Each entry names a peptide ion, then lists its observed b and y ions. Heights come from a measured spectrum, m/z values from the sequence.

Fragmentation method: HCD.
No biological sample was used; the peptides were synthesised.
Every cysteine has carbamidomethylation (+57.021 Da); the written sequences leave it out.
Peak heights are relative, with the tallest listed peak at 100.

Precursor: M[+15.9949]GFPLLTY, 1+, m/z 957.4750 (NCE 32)
205.06 38.0 [b2]
283.13 7.0 [y2]
352.13 100.0 [b3]
396.21 10.0 [y3]
449.19 12.0 [b4]
562.27 16.0 [b5]
606.35 48.0 [y5]
675.35 19.0 [b6]
753.42 6.0 [y6]
776.40 9.0 [b7]

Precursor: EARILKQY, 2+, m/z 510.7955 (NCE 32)
182.08 15.0 [y1]
201.09 1.0 [b2]
310.14 10.0 [y2]
356.23 4.0 [b6++]
357.19 11.0 [b3]
420.26 51.0 [b7++]
438.23 4.0 [y3]
446.27 7.0 [y7++]
470.27 11.0 [b4]
583.36 37.0 [b5]
711.45 100.0 [b6]
820.50 1.0 [y6]
839.51 5.0 [b7]

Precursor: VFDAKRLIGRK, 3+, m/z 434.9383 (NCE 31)
147.11 12.0 [y1]
247.14 5.0 [b2]
360.24 1.0 [y3]
362.17 2.0 [b3]
371.76 2.0 [y6++]
435.80 3.0 [y7++]
471.32 31.0 [y8++]
528.84 95.0 [y9++]
586.40 1.0 [y5]
602.37 100.0 [y10++]

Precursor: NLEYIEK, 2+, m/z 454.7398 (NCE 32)
147.11 70.0 [y1]
228.13 29.0 [b2]
276.16 70.0 [y2]
357.18 13.0 [b3]
389.24 37.0 [y3]
520.24 3.0 [b4]
552.30 64.0 [y4]
681.35 100.0 [y5]
794.43 19.0 [y6]

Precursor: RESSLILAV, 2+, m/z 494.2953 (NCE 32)
118.09 13.0 [y1]
189.12 26.0 [y2]
302.21 2.0 [y3]
343.70 4.0 [b6++]
400.24 2.0 [b7++]
460.22 2.0 [b4]
573.30 40.0 [b5]
686.38 100.0 [b6]
799.47 49.0 [b7]
870.50 15.0 [b8]

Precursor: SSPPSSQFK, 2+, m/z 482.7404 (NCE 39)
147.11 17.0 [y1]
175.07 14.0 [b2]
255.14 4.0 [y4++]
272.12 2.0 [b3]
294.18 15.0 [y2]
347.18 31.0 [y6++]
369.18 4.0 [b4]
395.71 39.0 [y7++]
422.24 4.0 [y3]
509.27 15.0 [y4]
596.30 30.0 [y5]
693.36 100.0 [y6]
790.41 20.0 [y7]

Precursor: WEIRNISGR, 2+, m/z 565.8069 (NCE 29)
175.12 9.0 [y1]
316.13 8.0 [b2]
319.17 2.0 [y3]
408.25 100.0 [y7++]
432.26 1.0 [y4]
546.30 8.0 [y5]
585.31 4.0 [b4]
812.44 2.0 [b6]
899.47 2.0 [b7]
956.49 9.0 [b8]

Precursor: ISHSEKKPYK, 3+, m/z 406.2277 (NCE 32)
147.11 46.0 [y1]
201.12 14.0 [b2]
310.18 19.0 [y2]
407.23 67.0 [y3]
440.25 12.0 [y7++]
508.78 35.0 [y8++]
535.32 15.0 [y4]
552.30 100.0 [y9++]
879.49 51.0 [y7]